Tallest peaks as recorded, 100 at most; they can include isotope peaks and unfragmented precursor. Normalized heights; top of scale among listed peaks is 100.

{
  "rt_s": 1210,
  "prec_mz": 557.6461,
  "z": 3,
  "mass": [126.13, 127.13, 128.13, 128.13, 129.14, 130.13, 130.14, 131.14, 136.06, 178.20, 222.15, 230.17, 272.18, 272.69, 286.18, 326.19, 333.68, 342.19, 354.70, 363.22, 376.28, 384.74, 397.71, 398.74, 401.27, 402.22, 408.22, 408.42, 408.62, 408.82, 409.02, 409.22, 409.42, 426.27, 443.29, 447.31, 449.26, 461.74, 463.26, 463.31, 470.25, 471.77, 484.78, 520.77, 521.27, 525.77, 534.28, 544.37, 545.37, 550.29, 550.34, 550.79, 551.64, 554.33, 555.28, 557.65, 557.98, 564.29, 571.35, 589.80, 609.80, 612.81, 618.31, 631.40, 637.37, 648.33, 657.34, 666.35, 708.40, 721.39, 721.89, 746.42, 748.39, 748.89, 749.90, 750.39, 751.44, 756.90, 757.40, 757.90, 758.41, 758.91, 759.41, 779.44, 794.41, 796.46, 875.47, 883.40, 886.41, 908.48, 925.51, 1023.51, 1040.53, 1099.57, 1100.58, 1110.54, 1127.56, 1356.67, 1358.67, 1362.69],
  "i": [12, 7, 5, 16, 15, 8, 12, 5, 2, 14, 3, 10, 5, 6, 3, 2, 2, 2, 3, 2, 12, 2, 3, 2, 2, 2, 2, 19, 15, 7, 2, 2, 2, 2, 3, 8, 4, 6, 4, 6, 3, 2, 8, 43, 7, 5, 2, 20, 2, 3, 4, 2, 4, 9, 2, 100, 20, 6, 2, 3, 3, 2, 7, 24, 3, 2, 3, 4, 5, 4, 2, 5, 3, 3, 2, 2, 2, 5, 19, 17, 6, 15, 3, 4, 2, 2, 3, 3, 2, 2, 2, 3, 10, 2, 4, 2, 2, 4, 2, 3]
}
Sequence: [+229.1629]-GRQPGAEDSPAK[+229.1629]
Estimated probability: 0.99
Mods: a TMT 6/10/11-plex tag on the N-terminus and a TMT 6/10/11-plex tag on K12; Molecular formula: C65[13C]8H121N19[15N]2O23; Theoretical neutral mass: 1669.9153 Da; Precursor mass error: +0.7 ppm; Intensity explained: 63%; Cleavages seen: 9 of 11; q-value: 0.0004; Protein match: Sphingosine-1-phosphate phosphatase 1 (Sgpp1, Q9JI99); Location: 57-68; Organism: Mus musculus; Precursor neutral mass: 1669.916 Da
Marked peaks: 557.65 -> precursor+++; 520.77 -> b8++; 631.40 -> y4; 544.37 -> y3; 557.98 -> precursor+++ isotope; 128.13 -> reporter ion; 129.14 -> reporter ion; 376.28 -> y1; 126.13 -> reporter ion; 130.14 -> reporter ion; 1040.53 -> b8; 230.17 -> intact tag; 554.33 -> b3-NH3; 130.13 -> reporter ion; 447.31 -> y2; 521.27 -> b8++ isotope; 127.13 -> reporter ion; 564.29 -> b9++; 272.69 -> y3++; 128.13 -> reporter ion; 746.42 -> y5; 708.40 -> b5-NH3; 131.14 -> reporter ion; 779.44 -> b6-NH3; 551.64 -> precursor-H2O+++; 463.26 -> b7++; 1100.58 -> y9; 286.18 -> b3++; 1023.51 -> b8-NH3; 875.47 -> y6; 222.15 -> b2++; 354.70 -> b5-NH3++; 443.29 -> b2; 1110.54 -> b9-NH3; 1127.56 -> b9; 398.74 -> b6++; 612.81 -> b10++; 363.22 -> b5++; 426.27 -> b2-NH3; 908.48 -> b7-NH3; 326.19 -> b4-NH3++; 648.33 -> b11++; 796.46 -> b6; 925.51 -> b7; 571.35 -> b3; 555.28 -> b9-H2O++; 1099.57 -> a9; 545.37 -> y3 isotope

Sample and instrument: The origin of the sample is Mus musculus. Recorded for this sample: run type: fraction series; material: liver; genotype: Hlcs floxed; time: 24 h fasted; tmt mix: eGFP-injected control and iCre-injected Hlcs liver knockout; fraction: 19. The digest was prepared with trypsin. These are HCD spectra acquired on Orbitrap Fusion Lumos.